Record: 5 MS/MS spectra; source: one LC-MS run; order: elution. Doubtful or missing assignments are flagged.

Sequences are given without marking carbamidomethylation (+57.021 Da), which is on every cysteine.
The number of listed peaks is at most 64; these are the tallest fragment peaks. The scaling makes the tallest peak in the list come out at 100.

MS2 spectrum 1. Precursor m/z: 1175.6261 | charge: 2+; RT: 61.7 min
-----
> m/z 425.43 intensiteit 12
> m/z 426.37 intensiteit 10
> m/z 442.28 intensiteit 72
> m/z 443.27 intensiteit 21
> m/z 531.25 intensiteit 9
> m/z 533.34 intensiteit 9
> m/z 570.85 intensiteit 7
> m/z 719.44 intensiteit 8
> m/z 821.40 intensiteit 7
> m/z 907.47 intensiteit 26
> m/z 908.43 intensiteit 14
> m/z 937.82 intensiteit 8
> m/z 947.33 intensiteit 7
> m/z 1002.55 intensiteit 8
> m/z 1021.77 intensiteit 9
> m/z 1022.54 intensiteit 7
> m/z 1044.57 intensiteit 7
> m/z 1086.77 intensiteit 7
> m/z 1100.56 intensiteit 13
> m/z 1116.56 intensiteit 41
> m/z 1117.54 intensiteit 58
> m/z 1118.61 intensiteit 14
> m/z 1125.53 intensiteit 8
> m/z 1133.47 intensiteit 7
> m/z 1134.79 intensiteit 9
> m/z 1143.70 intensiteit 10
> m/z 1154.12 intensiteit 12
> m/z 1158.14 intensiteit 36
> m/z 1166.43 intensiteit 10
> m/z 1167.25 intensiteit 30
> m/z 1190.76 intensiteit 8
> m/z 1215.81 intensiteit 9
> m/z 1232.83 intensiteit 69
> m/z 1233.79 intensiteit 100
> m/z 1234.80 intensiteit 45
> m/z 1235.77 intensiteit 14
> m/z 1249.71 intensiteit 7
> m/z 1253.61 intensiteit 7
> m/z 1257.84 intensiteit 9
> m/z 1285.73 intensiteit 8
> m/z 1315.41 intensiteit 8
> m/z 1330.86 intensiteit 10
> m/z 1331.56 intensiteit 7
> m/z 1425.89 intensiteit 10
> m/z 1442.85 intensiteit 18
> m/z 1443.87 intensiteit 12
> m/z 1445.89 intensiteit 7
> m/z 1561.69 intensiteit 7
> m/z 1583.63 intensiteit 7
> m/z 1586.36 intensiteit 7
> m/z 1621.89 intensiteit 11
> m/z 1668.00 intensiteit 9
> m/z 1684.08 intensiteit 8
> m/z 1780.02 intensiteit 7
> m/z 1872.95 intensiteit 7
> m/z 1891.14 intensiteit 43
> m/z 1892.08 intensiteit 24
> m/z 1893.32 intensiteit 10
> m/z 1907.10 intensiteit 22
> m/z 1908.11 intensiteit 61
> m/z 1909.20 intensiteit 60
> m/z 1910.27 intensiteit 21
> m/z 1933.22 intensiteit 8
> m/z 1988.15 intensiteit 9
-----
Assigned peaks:
  719.44 y6
  907.47 y8
  1232.83 y11
  1908.11 y17
  442.28 b4
  1002.55 b9
  1117.54 b10
  1442.85 b13
  1215.81 y11-NH3
  1100.56 b10-NH3
  1166.43 prec-H2O++
  443.27 b4 13C
  908.43 y8 13C
  1118.61 b10 13C
  1443.87 b13 13C
  1909.20 y17 13C
Matches:
#1 RVADQ[Deamidated]LGFNDVLISTGQVYPR selected as M+1 [50%]
#2 RVADQLGFN[Deamidated]DVLISTGQVYPR selected as M+1 [30%]
#3 RVADQLGFNDVLISTGQVYPR selected as M+2 [5%]
Protein's organism: Cutibacterium granulosum
Precursor neutral mass: 2349.238 Da (M+1 peak)

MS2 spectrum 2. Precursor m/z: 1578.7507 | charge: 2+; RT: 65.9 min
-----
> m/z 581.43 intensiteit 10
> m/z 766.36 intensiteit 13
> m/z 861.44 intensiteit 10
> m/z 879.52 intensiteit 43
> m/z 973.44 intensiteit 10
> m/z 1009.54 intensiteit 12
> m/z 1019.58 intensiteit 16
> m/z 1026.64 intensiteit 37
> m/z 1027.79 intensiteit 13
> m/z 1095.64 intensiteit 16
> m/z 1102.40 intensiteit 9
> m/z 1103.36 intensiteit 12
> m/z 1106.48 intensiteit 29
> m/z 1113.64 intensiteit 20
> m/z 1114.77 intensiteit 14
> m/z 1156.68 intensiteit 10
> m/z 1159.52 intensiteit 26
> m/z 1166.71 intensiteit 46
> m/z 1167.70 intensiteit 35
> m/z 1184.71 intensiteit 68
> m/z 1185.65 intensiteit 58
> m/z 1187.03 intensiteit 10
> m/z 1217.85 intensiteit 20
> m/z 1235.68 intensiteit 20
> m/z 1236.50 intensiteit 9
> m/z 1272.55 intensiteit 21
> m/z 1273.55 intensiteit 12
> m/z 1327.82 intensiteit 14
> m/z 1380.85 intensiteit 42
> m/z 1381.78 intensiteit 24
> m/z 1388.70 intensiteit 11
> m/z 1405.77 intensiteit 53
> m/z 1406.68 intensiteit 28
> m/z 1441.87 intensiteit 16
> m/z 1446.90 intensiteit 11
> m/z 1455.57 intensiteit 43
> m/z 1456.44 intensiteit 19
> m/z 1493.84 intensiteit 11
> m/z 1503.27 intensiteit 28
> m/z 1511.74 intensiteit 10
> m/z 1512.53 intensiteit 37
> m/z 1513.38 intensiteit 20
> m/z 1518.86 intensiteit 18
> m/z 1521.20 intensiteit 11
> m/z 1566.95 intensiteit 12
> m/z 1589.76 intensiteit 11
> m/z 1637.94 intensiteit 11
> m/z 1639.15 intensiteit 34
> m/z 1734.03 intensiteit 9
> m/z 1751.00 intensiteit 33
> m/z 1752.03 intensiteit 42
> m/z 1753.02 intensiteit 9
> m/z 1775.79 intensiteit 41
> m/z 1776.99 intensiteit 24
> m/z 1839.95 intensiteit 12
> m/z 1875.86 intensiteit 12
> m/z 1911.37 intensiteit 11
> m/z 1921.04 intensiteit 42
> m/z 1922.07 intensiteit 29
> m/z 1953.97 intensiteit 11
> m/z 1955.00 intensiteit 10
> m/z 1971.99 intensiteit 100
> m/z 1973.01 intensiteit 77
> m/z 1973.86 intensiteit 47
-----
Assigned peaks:
  1019.58 y8
  1106.48 y9
  1235.68 y10
  1518.86 y13
  1589.76 y14
  1775.79 y16
  1971.99 y18
  581.43 b6
  766.36 b8
  879.52 b9
  1026.64 b10
  1113.64 b11
  1184.71 b12
  1380.85 b14
  1566.95 b16
  1637.94 b17
  1751.00 b18
  1921.04 b20
  1217.85 b24++
  1953.97 y18-H2O
  1009.54 b10-NH3
  1095.64 b11-H2O
  1166.71 b12-H2O
  1734.03 b18-NH3
  1156.68 a12
  1405.77 y12 or b27++
  1027.79 b10 13C
  1114.77 b11 13C
  1167.70 b12-H2O 13C
  1185.65 b12 13C
  1236.50 y10 13C
  1381.78 b14 13C
  1752.03 b18 13C
  1776.99 y16 13C
  1922.07 b20 13C
  1955.00 y18-H2O 13C
  1973.01 y18 13C
Matches:
#1 GLTTHAGQLFSAPVGEALGIESHCSCEVLD selected as M+1 [99%]
Formula: C134H211N37O47S2
Protein's organism: Cutibacterium granulosum
Precursor neutral mass: 3155.487 Da (M+1 peak)

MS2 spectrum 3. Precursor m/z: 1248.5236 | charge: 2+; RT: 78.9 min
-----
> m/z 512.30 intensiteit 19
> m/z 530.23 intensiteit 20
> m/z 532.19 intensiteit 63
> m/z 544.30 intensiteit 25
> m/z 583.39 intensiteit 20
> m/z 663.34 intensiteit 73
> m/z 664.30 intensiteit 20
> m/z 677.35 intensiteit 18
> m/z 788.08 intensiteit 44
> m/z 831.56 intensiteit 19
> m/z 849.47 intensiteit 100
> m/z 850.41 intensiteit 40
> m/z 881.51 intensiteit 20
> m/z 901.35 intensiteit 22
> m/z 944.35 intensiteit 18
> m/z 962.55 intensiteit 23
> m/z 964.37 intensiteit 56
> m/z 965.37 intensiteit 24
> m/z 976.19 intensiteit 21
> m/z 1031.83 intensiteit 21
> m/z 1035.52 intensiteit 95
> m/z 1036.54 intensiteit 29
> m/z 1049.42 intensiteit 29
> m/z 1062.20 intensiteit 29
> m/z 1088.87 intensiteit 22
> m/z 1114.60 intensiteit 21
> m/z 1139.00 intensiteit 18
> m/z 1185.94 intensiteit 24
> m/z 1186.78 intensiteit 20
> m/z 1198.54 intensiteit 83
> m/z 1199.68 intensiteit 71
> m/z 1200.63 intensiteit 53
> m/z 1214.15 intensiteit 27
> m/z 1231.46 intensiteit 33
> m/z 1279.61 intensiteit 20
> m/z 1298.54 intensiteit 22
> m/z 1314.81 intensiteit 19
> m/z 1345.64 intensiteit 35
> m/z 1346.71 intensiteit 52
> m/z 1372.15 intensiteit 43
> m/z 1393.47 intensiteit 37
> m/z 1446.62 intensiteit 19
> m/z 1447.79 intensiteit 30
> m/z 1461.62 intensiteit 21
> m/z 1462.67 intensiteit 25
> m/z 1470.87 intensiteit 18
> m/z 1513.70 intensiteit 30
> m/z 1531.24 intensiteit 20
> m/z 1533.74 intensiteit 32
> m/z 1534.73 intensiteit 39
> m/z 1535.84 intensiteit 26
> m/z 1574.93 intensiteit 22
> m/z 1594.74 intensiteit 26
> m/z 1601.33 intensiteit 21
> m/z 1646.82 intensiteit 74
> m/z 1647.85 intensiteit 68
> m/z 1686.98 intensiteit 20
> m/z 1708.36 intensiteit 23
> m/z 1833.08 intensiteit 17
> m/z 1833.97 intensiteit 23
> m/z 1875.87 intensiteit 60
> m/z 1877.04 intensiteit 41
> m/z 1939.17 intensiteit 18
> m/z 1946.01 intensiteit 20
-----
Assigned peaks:
  532.19 y4
  663.34 y5
  849.47 y6
  964.37 y7
  1035.52 y8
  1198.54 y9
  1345.64 y10
  1446.62 y11
  1533.74 y12
  1646.82 y13
  881.51 y14++
  1875.87 y16
  1031.83 y17++
  1088.87 y19++
  677.35 b7
  962.55 b10
  1049.42 b11
  944.35 b10-H2O
  1279.61 b13-H2O
  1513.70 b15-H2O
  664.30 y5 13C
  850.41 y6 13C
  965.37 y7 13C
  1036.54 y8 13C
  1199.68 y9 13C
  1647.85 y13 13C
  1877.04 y16 13C
Matches:
#1 GDFGGWGGDLSTFYADWMNNER selected as M+1 [98%]
Formula: C111H147N29O36S
Protein's organism: Cutibacterium granulosum
Precursor neutral mass: 2495.033 Da (M+1 peak)

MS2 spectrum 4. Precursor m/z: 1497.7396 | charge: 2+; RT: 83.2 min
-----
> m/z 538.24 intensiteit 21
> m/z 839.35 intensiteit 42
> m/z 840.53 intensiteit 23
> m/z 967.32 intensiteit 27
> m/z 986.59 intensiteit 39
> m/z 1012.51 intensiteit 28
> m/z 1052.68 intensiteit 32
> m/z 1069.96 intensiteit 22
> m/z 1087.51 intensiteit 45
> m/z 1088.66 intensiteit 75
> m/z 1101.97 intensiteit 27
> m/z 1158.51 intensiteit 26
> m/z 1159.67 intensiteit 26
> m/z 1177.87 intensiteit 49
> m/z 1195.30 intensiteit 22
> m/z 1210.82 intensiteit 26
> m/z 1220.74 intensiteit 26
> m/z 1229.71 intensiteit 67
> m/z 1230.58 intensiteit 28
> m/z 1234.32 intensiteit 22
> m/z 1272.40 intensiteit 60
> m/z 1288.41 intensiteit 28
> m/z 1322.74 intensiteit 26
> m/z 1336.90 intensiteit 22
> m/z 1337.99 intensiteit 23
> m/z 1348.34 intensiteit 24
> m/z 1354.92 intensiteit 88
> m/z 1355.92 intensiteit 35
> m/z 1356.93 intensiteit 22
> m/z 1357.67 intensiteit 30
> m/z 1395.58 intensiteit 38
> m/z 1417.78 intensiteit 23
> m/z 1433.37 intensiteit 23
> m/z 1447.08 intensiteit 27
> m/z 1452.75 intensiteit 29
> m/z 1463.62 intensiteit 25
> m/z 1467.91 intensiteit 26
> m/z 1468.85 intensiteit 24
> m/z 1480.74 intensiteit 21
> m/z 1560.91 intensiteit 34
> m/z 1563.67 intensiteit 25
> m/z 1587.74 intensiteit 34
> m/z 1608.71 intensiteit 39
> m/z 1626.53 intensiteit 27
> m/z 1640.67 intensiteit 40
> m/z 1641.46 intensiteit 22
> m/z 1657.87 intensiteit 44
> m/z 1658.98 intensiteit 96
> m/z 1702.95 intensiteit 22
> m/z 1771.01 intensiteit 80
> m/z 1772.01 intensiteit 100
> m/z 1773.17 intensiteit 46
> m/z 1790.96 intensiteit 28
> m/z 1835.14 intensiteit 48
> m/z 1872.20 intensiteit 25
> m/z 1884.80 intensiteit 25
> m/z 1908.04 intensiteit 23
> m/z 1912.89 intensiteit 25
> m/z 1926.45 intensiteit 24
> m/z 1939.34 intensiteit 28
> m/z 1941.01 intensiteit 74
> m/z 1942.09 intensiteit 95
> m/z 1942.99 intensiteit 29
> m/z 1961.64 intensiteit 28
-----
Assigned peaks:
  839.35 y7
  986.59 y8
  1087.51 y9
  1158.51 y10
  1229.71 y11
  1357.67 y12
  1658.98 y15
  1772.01 y16
  1884.80 y17
  1433.37 y27++
  1336.90 b13
  1908.04 b19
  840.53 y7 13C
  1230.58 y11 13C
  1337.99 b13 13C
  1773.17 y16 13C
Matches:
#1 ESLLIDTPIAGILGDQ[Deamidated]QAATFGQACFEK [70%]
#2 ESLLIDTPIAGILGDQQ[Deamidated]AATFGQACFEK [5%]
#3 other [25%]
Precursor neutral mass: 2993.465 Da

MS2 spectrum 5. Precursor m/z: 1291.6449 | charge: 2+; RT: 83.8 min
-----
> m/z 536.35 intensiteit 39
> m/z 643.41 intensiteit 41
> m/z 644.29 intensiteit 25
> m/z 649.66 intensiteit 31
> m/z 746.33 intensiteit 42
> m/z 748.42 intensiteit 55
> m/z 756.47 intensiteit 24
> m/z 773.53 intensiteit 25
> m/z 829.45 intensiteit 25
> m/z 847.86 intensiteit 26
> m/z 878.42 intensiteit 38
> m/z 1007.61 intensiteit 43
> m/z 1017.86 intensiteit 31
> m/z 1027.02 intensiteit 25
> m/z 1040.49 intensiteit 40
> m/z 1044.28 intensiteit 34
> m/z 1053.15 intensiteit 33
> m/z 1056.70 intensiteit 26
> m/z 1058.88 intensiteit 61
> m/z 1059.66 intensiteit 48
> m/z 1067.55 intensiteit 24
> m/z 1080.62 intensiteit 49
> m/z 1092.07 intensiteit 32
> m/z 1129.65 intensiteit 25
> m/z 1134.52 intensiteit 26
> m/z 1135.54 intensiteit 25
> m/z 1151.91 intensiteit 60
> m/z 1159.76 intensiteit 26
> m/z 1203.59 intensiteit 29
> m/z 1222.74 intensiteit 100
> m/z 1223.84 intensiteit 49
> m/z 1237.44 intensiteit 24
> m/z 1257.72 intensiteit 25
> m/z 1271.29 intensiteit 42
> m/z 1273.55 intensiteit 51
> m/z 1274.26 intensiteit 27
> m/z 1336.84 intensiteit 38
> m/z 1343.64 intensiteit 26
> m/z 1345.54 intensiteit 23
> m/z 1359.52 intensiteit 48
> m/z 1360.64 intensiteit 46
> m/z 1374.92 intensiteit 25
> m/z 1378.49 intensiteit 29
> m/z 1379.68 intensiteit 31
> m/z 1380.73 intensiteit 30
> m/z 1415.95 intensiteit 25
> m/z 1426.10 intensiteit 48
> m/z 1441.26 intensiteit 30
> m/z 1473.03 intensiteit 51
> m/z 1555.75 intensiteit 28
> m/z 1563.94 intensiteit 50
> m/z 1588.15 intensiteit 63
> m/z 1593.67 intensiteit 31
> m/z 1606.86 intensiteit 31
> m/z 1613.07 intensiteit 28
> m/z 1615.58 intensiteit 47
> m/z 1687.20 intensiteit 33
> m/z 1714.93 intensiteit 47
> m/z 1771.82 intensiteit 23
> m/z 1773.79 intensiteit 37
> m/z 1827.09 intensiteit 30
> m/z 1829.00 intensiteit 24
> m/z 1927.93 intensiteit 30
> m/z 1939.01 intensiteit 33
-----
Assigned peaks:
  878.42 y7
  1080.62 y9
  1222.74 y11
  1473.03 y13
  1714.93 y15
  1829.00 y16
  1359.52 b13
  1134.52 y10-NH3
  1223.84 y11 13C
  1360.64 b13 13C
Matches:
#1 GSAFDGAFNELHIAATTQAIVEYR selected as M+1 [75%]
#2 GSAFDGAFN[Deamidated]ELHIAATTQAIVEYR [10%]
#3 other [15%]
Precursor neutral mass: 2581.275 Da (M+1 peak)

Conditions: The sample material stems from Cutibacterium granulosum DSM 20700. Enzymatic digestion was performed using trypsin. Which instrument and fragmentation? Orbitrap Fusion Lumos and CID. Fragments were measured at unit resolution, so match them within 0.5 m/z.